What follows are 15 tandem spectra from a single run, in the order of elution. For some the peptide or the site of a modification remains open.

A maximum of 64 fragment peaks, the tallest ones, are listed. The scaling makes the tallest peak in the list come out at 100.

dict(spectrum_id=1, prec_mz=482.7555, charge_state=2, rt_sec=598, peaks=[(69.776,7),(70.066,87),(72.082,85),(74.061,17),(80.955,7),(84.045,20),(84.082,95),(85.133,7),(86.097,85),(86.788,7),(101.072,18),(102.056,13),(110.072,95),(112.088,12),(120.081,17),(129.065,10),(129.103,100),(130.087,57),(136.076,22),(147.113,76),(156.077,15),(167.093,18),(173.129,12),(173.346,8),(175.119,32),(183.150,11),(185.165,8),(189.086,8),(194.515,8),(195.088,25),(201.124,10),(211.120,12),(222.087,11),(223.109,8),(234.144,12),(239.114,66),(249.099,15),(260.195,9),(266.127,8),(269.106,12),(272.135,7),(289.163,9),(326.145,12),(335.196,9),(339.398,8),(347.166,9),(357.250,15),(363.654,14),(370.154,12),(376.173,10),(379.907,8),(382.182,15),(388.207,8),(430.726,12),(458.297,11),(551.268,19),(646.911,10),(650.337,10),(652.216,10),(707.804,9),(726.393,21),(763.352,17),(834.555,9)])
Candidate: THHMTPLK
Est. probability: 0.99
Fragment matches:
| m/z | ion |
|---|---|
| 70.07 | immonium P |
| 74.06 | a1 |
| 84.08 | immonium K-NH3 |
| 86.10 | immonium L/I |
| 110.07 | immonium H |
| 129.10 | y1-H2O |
| 130.09 | y1-NH3 |
| 147.11 | y1 |
| 211.12 | a2 |
| 239.11 | b2 |
| 260.20 | y2 |
| 357.25 | y3 |
| 370.15 | int HMT |
| 376.17 | b3 |
| 458.30 | y4 |
| 726.39 | y6 |

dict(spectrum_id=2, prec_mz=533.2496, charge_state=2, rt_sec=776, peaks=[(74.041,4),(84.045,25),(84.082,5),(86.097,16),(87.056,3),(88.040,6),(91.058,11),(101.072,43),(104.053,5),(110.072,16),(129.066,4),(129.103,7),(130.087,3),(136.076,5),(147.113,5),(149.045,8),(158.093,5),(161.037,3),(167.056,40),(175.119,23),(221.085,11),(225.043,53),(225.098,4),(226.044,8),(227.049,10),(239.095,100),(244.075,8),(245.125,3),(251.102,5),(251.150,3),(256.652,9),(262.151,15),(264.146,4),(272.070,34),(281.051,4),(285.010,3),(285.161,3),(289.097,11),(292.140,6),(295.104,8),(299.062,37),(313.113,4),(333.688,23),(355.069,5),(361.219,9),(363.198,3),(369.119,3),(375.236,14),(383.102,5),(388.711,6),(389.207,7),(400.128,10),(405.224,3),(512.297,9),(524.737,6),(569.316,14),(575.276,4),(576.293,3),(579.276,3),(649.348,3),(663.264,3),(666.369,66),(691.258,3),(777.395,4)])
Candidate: C(cam)QQ(-nh3)PGHISR
Est. probability: 0.75
Fragment matches:
| m/z | ion |
|---|---|
| 84.05 | immonium Q-NH3 |
| 86.10 | immonium L/I |
| 101.07 | immonium Q |
| 110.07 | immonium H |
| 158.09 | y1-NH3 |
| 175.12 | y1 |
| 245.13 | y2-NH3 |
| 256.65 | y4^2+ |
| 262.15 | y2 |
| 272.07 | b2-NH3 |
| 285.16 | y5^2+ |
| 289.10 | b2 |
| 292.14 | int PGH |
| 333.69 | y6^2+ |
| 375.24 | y3 |
| 383.10 | b3-NH3 |
| 389.21 | y7^2+ |
| 400.13 | b3 |
| 405.22 | int PGHI |
| 512.30 | y4 |
| 524.74 | p-NH3^2+ |
| 569.32 | y5 |
| 649.35 | y6-NH3 |
| 663.26 | a6 |
| 666.37 | y6 |
| 691.26 | b6 |
| 777.40 | y7 |

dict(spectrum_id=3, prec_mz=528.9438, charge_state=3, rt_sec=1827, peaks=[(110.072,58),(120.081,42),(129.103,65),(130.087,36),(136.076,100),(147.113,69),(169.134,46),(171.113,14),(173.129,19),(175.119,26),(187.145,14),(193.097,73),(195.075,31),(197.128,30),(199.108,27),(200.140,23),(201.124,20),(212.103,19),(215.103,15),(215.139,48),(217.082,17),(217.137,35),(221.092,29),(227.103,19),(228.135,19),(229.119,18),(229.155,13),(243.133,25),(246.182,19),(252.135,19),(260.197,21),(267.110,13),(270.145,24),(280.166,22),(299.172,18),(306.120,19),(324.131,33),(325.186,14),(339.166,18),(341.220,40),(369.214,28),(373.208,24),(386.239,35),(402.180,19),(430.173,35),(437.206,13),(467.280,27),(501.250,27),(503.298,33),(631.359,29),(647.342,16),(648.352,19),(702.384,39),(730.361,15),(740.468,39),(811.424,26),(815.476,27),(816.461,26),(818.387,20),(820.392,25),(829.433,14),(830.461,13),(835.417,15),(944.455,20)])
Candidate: EGHVLTIEGHHEVK
Est. probability: 0.75
Fragment matches:
| m/z | ion |
|---|---|
| 110.07 | immonium H |
| 129.10 | y1-H2O |
| 130.09 | y1-NH3 |
| 147.11 | y1 |
| 212.10 | b4^2+ |
| 229.16 | y2-NH3 |
| 246.18 | y2 |
| 306.12 | b3-H2O |
| 324.13 | b3 |
| 818.39 | y7-NH3 |

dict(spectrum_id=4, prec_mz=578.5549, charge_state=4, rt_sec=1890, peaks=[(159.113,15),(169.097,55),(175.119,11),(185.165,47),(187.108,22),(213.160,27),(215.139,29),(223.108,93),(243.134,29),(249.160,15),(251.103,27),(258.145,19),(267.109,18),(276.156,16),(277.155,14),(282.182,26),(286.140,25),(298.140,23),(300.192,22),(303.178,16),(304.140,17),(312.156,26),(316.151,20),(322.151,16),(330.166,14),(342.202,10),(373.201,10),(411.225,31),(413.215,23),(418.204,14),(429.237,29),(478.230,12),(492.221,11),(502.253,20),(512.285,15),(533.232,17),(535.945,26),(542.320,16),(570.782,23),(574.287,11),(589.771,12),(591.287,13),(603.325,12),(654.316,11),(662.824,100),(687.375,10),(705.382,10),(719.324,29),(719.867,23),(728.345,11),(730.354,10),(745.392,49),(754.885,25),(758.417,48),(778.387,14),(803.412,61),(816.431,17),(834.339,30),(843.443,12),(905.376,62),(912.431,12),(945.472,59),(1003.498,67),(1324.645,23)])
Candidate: IESVLYPALPSHPQHEVHEK selected as M+1
Est. probability: 0.99
Fragment matches:
| m/z | ion |
|---|---|
| 215.14 | a2 |
| 243.13 | b2 |
| 258.15 | y2-H2O |
| 276.16 | y2 |
| 282.18 | int PAL |
| 298.14 | int ESV-H2O |
| 300.19 | int SVL |
| 304.14 | int PSH-H2O |
| 312.16 | b3-H2O |
| 316.15 | int ESV |
| 322.15 | int PSH |
| 330.17 | b3 |
| 411.23 | b4-H2O |
| 413.22 | y3 |
| 429.24 | b4 |
| 492.22 | int PQHE |
| 502.25 | y8^2+ |
| 512.29 | y4 |
| 535.95 | y14^3+ |
| 542.32 | b5 |
| 570.78 | y9^2+ |
| 591.29 | int PQHEV |
| 603.33 | int PALPSH |
| 654.32 | y11-NH3^2+ |
| 662.82 | y11^2+ |
| 687.38 | b6-H2O |
| 705.38 | b6 |
| 728.35 | int PQHEVH |
| 754.89 | y13^2+ |
| 778.39 | y6 |
| 803.41 | y14^2+ |
| 1003.50 | y8 |
| 1324.65 | y11 |

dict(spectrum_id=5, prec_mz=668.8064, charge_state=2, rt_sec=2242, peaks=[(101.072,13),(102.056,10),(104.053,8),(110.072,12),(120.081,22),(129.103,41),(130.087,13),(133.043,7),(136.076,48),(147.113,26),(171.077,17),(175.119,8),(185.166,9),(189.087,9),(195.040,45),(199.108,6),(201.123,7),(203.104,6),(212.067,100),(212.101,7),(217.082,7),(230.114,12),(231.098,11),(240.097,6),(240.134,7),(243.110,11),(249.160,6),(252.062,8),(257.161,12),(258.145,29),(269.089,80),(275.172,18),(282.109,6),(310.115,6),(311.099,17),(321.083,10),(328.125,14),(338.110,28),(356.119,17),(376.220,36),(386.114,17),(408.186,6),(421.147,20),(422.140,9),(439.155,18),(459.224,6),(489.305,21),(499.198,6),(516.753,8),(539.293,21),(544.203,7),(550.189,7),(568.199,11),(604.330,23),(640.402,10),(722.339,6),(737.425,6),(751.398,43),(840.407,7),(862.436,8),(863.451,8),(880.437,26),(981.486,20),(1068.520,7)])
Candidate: NN(-nh3)GSTEFDLTQK
Est. probability: 0.35
Other candidates: N(-nh3)NGSTEFDLTQK (0.35)
The doubt is over which residue is modified.
Fragment matches (best match):
| m/z | ion |
|---|---|
| 101.07 | immonium Q |
| 102.06 | immonium E |
| 120.08 | immonium F |
| 129.10 | y1-H2O |
| 130.09 | y1-NH3 |
| 147.11 | y1 |
| 171.08 | int ST-H2O |
| 189.09 | int ST |
| 195.04 | b2-NH3 |
| 203.10 | int TE-CO |
| 212.07 | b2 |
| 212.10 | int TQ-H2O |
| 230.11 | int TQ |
| 231.10 | int TE |
| 252.06 | b3-NH3 |
| 257.16 | y2-H2O |
| 258.15 | y2-NH3 |
| 269.09 | b3 |
| 275.17 | y2 |
| 328.13 | a4 |
| 338.11 | b4-H2O |
| 356.12 | b4 |
| 376.22 | y3 |
| 439.16 | b5-H2O |
| 489.31 | y4 |
| 568.20 | b6-H2O |
| 604.33 | y5 |
| 751.40 | y6 |
| 862.44 | y7-H2O |
| 880.44 | y7 |
| 981.49 | y8 |
| 1068.52 | y9 |

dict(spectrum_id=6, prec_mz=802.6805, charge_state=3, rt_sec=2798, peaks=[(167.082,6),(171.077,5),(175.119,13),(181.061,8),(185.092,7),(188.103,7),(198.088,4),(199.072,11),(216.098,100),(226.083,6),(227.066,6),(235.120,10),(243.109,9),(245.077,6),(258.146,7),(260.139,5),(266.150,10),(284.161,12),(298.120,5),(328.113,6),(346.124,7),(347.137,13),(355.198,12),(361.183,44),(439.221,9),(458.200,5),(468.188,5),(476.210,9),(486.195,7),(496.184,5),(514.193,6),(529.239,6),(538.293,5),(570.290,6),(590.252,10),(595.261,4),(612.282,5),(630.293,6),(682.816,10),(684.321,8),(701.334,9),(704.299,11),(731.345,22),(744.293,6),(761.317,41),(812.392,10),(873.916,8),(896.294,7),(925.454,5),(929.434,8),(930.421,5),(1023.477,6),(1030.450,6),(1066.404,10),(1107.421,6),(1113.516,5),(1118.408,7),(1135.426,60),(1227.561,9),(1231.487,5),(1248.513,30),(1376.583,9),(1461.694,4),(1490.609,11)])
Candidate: EEEIGDLEELMSYGC(cam)MMNVR selected as M+1
Est. probability: 0.35
Other candidates: AAEEQGDDQDSEKSKPAGSDGER (0.15)
The fragments do not clearly separate these candidates.
Fragment matches (best match):
| m/z | ion |
|---|---|
| 175.12 | y1 |
| 260.14 | y4^2+ |
| 1231.49 | y10-NH3 |
| 1248.51 | y10 |
| 1490.61 | y12 |

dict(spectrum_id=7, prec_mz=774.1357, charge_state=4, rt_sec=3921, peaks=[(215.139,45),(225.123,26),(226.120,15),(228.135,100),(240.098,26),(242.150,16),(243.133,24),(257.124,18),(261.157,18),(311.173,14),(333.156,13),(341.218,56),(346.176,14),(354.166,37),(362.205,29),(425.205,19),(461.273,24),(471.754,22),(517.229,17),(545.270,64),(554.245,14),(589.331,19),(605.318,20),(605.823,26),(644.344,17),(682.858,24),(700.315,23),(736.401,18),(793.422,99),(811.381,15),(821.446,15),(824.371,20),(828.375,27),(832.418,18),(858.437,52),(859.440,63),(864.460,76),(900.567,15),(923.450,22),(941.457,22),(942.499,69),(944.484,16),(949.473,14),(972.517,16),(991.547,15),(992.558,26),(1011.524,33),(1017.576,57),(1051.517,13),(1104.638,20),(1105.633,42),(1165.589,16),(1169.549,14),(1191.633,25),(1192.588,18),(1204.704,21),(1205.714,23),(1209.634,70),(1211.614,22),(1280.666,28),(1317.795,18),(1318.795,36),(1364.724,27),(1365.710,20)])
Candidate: EIEAEQQLSSDNLQGAVAPTFAGFQVTNK selected as M+1
Est. probability: 0.80
Other candidates: EIEAEQQLSSDN(deam)LQGAVAPTFAGFQVTNK (0.15)
Either deamidation, or the instrument picked a heavier isotope.
Fragment matches (best match):
| m/z | ion |
|---|---|
| 215.14 | a2 |
| 225.12 | b2-H2O |
| 228.14 | int GAV |
| 242.15 | int AVA |
| 243.13 | b2 |
| 257.12 | int QGA |
| 261.16 | y2 |
| 333.16 | int GFQ |
| 346.18 | int PTF |
| 354.17 | b3-H2O |
| 362.21 | y3 |
| 425.21 | b4-H2O |
| 461.27 | y4 |
| 554.25 | b5-H2O |
| 589.33 | y5 |
| 605.32 | y11^2+ |
| 605.82 | y11^2+ M+1 |
| 700.32 | b6 |
| 736.40 | y6 |
| 793.42 | y7 |
| 828.38 | b7 |
| 864.46 | y8 |
| 923.45 | b8-H2O |
| 941.46 | b8 |
| 1011.52 | y9 |
| 1209.63 | y11 |
| 1280.67 | y12 |

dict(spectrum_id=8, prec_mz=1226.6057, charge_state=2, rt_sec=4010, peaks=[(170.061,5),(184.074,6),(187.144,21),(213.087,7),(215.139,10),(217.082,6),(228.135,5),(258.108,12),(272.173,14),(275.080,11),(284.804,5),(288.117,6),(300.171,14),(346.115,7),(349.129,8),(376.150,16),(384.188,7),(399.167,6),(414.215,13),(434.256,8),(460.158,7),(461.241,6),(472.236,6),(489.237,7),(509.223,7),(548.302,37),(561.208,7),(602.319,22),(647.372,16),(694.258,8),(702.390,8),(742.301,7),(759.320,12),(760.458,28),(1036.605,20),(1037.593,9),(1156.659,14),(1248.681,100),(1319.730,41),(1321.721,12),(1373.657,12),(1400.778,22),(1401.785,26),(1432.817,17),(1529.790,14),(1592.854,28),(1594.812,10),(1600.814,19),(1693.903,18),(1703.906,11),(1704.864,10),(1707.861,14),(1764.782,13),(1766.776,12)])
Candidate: WLNC(cam)GQTC(cam)LAPDYILVNSTVK
Est. probability: 0.99
Fragment matches:
| m/z | ion |
|---|---|
| 213.09 | int PD |
| 228.14 | int LN |
| 272.17 | a2 |
| 275.08 | int NC(cam) |
| 300.17 | b2 |
| 376.15 | int PDY |
| 414.22 | b3 |
| 434.26 | y4 |
| 460.16 | int NC(cam)GQ |
| 489.24 | int PDYI |
| 548.30 | y5 |
| 602.32 | int PDYIL |
| 647.37 | y6 |
| 742.30 | b6-NH3 |
| 759.32 | b6 |
| 760.46 | y7 |
| 1036.61 | y9 |
| 1248.68 | y11 |
| 1319.73 | y12 |
| 1432.82 | y13 |
| 1592.85 | y14 |
| 1693.90 | y15 |

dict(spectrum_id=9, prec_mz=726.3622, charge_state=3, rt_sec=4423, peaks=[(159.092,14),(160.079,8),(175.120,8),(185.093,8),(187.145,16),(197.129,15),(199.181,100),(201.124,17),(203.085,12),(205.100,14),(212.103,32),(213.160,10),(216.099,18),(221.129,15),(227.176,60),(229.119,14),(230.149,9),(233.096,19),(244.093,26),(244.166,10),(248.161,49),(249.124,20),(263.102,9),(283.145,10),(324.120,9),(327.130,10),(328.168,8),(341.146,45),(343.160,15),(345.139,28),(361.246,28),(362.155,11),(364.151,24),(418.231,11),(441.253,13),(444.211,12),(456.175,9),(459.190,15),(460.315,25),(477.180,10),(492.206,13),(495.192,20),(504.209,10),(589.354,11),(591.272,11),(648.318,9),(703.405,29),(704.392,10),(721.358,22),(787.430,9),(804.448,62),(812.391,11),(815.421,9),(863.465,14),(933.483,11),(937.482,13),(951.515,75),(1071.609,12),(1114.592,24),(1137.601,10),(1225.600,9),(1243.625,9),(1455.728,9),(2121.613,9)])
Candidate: IIMTFDPNEYFTNEVITK selected as M+2
Est. probability: 0.90
Other candidates: IIMTFDPN(deam)EYFTNEVITK selected as M+1 (0.10)
Either deamidation, or the instrument picked a heavier isotope.
Fragment matches (best match):
| m/z | ion |
|---|---|
| 199.18 | a2 |
| 201.12 | int EV-CO |
| 205.10 | int MT-CO |
| 212.10 | int PN |
| 213.16 | int VI |
| 216.10 | int TN |
| 221.13 | int TF-CO |
| 227.18 | b2 |
| 229.12 | int EV |
| 230.15 | y2-H2O |
| 233.10 | int MT |
| 244.09 | int NE |
| 248.16 | y2 |
| 249.12 | int TF |
| 263.10 | int FD |
| 327.13 | int DPN |
| 341.15 | int PNE |
| 343.16 | int NEV |
| 345.14 | int TNE |
| 361.25 | y3 |
| 364.15 | int TFD |
| 441.25 | b4-H2O |
| 444.21 | int TNEV |
| 456.18 | int DPNE |
| 460.32 | y4 |
| 492.21 | int FTNE |
| 495.19 | int MTFD |
| 504.21 | int PNEY |
| 589.35 | y5 |
| 703.41 | y6 |
| 721.36 | b6 |
| 787.43 | y7-NH3 |
| 804.45 | y7 |
| 951.52 | y8 |
| 1114.59 | y9 |
| 1225.60 | y10-H2O |
| 1243.63 | y10 |

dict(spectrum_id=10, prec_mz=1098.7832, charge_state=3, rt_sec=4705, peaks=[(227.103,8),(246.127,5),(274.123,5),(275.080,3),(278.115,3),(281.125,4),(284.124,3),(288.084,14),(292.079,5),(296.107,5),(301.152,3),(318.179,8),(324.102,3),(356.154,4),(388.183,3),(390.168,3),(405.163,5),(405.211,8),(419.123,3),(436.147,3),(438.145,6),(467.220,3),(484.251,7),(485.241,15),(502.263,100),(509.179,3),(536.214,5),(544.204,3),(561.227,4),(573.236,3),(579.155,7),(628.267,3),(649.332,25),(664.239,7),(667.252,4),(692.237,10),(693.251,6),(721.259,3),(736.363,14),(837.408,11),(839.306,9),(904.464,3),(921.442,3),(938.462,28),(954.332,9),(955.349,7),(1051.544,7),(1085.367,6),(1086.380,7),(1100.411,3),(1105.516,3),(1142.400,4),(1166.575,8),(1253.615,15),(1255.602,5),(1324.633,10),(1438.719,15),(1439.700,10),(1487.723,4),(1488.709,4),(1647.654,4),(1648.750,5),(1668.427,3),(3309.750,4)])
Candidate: DGDMC(cam)LFDMGPEYNC(cam)YASDITTSFPSNGK selected as M+2
Est. probability: 0.95
Fragment matches:
| m/z | ion |
|---|---|
| 227.10 | int PE |
| 246.13 | int C(cam)L-CO |
| 274.12 | int C(cam)L |
| 275.08 | int NC(cam) |
| 278.12 | int YN |
| 284.12 | int GPE |
| 288.08 | b3 |
| 292.08 | int MC(cam) |
| 296.11 | int C(cam)Y-CO |
| 301.15 | y3-NH3 |
| 318.18 | y3 |
| 324.10 | int C(cam)Y |
| 388.18 | y4-NH3 |
| 390.17 | int PEY |
| 405.16 | int MC(cam)L |
| 405.21 | y4 |
| 419.12 | b4 |
| 438.15 | int YNC(cam) |
| 484.25 | y5-H2O |
| 485.24 | y5-NH3 |
| 502.26 | y5 |
| 509.18 | int NC(cam)YA |
| 579.16 | b5 |
| 649.33 | y6 |
| 664.24 | int PEYNC(cam) |
| 692.24 | b6 |
| 736.36 | y7 |
| 837.41 | y8 |
| 839.31 | b7 |
| 921.44 | y9-NH3 |
| 938.46 | y9 |
| 954.33 | b8 |
| 1051.54 | y10 |
| 1085.37 | b9 |
| 1086.38 | b9 M+1 |
| 1142.40 | b10 |
| 1166.58 | y11 |
| 1253.62 | y12 |
| 1324.63 | y13 |
| 1487.72 | y14 |

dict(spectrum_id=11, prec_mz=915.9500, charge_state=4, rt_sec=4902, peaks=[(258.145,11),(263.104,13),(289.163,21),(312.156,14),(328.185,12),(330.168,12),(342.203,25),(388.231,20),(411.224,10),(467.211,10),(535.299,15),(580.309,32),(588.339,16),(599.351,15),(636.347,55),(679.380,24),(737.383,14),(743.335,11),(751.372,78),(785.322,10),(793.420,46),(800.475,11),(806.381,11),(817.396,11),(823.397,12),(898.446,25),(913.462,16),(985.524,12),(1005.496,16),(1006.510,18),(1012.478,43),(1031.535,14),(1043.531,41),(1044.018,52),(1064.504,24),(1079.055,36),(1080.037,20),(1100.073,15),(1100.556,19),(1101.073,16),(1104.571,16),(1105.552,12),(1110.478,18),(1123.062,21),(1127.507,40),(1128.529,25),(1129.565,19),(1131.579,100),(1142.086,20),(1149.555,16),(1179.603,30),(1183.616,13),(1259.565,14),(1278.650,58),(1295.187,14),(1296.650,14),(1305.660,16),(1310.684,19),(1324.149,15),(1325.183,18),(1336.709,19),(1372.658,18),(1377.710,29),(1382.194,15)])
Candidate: DTLIHVNPDVQIEVHNFNITTMDNFDTFVNR selected as M+2
Est. probability: 0.75
Other candidates: DTLIHVNPDVQIEVHN(deam)FNITTMDNFDTFVNR selected as M+1 (0.15)
Either deamidation, or the instrument picked a heavier isotope.
Fragment matches (best match):
| m/z | ion |
|---|---|
| 263.10 | int FD |
| 289.16 | y2 |
| 312.16 | b3-H2O |
| 330.17 | b3 |
| 342.20 | int IEV |
| 388.23 | y3 |
| 535.30 | y4 |
| 580.31 | b5 |
| 636.35 | y5 |
| 679.38 | b6 |
| 751.37 | y6 |
| 793.42 | b7 |
| 898.45 | y7 |
| 1005.50 | b9 |
| 1012.48 | y8 |
| 1043.53 | b18^2+ |
| 1100.07 | b19^2+ |
| 1104.57 | b10 |
| 1110.48 | y9-NH3 |
| 1127.51 | y9 |
| 1142.09 | b20-NH3^2+ |
| 1324.15 | b23^2+ |
| 1372.66 | b24-NH3^2+ |

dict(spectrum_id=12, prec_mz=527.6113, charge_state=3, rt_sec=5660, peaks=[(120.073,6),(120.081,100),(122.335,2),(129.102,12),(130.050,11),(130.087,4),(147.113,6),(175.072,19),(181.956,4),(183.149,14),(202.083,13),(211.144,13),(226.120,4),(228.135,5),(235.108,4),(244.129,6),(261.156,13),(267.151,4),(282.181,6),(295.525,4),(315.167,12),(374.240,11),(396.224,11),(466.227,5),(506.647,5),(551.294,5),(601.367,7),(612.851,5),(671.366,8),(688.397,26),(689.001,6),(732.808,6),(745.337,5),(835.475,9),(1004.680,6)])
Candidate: DSPLANFFSNLLNK selected as M+1
Est. probability: 0.90
Fragment matches:
| m/z | ion |
|---|---|
| 120.08 | immonium F |
| 129.10 | y1-H2O |
| 130.09 | y1-NH3 |
| 147.11 | y1 |
| 175.07 | a2 |
| 183.15 | int PL-CO |
| 202.08 | int SN |
| 211.14 | int PL |
| 228.14 | int NL |
| 235.11 | int FS |
| 244.13 | y2-NH3 |
| 261.16 | y2 |
| 282.18 | int PLA |
| 315.17 | int SNL |
| 374.24 | y3 |
| 396.22 | int PLAN |
| 466.23 | b5-H2O |
| 601.37 | y5 |
| 671.37 | y6-NH3 |
| 688.40 | y6 |
| 835.48 | y7 |

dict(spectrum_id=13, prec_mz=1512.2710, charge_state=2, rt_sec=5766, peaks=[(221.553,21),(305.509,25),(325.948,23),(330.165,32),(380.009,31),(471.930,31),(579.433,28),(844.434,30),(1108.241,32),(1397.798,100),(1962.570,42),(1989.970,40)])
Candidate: SELFQTVDLYEGQDPNAVLIC(cam)LASLAR selected as M+1
Est. probability: 0.60
Fragment matches:
| m/z | ion |
|---|---|
| 330.17 | b3 |
| 1397.80 | y13 |
| 1989.97 | y18 |

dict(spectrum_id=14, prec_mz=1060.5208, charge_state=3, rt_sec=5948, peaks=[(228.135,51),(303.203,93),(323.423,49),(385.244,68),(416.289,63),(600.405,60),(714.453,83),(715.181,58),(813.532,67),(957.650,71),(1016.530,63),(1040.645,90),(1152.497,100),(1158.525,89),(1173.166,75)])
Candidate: FNMNHWTNLSELC(cam)DTFQQVVNIALVGK selected as M+1
Est. probability: 0.75
Fragment matches:
| m/z | ion |
|---|---|
| 228.14 | int NL |
| 303.20 | y3 |
| 416.29 | y4 |
| 600.41 | y6 |
| 714.45 | y7 |
| 813.53 | y8 |
| 1040.65 | y10 |
| 1158.53 | b9 |

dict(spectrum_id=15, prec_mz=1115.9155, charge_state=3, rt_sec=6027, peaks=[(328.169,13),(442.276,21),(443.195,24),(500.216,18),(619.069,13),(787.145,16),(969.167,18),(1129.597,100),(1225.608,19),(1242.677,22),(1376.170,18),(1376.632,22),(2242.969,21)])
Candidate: MLVMSDVQEPFVPMVDGLLLPYNEALPGLR selected as M+2
Est. probability: 0.60
Fragment matches:
| m/z | ion |
|---|---|
| 328.17 | int VPM |
| 442.28 | y4 |
| 443.20 | int PMVD |
| 500.22 | int PMVDG |
| 1129.60 | y10 |
| 1242.68 | y11 |
| 1376.63 | b12 |

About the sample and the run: The protein sample was treated with trypsin for digestion. Frag. method: HCD.